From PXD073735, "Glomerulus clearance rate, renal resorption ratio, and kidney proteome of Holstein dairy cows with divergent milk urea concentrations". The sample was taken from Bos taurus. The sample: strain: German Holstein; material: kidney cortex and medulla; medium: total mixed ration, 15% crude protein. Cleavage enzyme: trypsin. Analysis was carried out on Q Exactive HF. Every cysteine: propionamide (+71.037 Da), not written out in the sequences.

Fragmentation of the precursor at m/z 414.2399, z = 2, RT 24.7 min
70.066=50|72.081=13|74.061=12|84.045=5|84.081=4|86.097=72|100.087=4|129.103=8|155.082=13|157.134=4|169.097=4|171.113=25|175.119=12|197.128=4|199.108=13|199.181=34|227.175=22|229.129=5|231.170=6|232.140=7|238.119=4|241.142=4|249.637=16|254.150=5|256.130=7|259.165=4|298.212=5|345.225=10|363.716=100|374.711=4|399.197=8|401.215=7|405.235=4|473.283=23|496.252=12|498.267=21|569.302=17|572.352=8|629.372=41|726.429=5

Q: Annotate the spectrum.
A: [(175.119, "y1"), (473.283, "y4"), (572.352, "y5"), (629.372, "y6"), (726.429, "y7"), (363.716, "y7++"), (199.108, "b2"), (256.130, "b3"), (238.119, "b3-H2O"), (74.061, "a1"), (171.113, "a2"), (405.235, "precursor-H2O++"), (155.082, "internal-PG"), (254.150, "internal-PGV"), (70.066, "immonium P"), (72.081, "immonium V"), (84.045, "immonium Q-NH3"), (86.097, "immonium L/I")]

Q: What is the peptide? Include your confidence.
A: TPGVLGQR, confident, 99%

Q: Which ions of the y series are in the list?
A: y1, y4, y5, y6 and y7.